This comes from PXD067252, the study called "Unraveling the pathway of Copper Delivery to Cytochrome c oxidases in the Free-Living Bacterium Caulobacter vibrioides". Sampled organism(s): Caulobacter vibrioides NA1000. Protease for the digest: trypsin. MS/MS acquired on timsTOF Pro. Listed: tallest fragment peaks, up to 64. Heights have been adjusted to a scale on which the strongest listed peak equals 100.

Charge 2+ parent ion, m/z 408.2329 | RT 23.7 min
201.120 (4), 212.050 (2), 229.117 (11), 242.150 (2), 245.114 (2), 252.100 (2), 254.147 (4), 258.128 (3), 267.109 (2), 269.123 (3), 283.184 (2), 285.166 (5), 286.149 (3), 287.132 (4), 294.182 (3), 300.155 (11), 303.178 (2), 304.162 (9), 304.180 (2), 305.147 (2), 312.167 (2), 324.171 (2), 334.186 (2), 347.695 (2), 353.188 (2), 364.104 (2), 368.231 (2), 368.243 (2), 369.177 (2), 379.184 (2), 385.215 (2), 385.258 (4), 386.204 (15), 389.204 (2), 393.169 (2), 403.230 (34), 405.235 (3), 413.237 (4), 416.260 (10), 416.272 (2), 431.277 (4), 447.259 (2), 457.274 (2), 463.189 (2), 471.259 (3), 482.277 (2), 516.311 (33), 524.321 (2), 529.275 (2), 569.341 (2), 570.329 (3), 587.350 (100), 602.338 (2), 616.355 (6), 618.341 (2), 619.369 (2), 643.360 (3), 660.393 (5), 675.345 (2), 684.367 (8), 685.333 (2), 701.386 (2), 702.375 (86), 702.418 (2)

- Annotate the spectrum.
  a2 = 201.12 | b2 = 229.12 | y2-H2O = 286.15 | y2-NH3 = 287.13 | y5(2+) = 294.18 | b3 = 300.16 | y2 = 304.16 | y3-H2O = 385.22 | y3-NH3 = 386.20 | y3 = 403.23 | b4 = 413.24 | y4 = 516.31 | y5-H2O = 569.34 | y5-NH3 = 570.33 | y5 = 587.35 | y6-H2O = 684.37 | y6 = 702.38

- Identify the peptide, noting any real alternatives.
  1) LDAIVER, probability 99%

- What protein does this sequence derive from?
  Malate dehydrogenase (mdh, B8GVT2), residues 208 to 214.

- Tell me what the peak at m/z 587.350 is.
  The ion y5 accounts for m/z 587.350: the last 5 residues (AIVER), charge 1+.

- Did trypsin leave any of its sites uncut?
  Zero.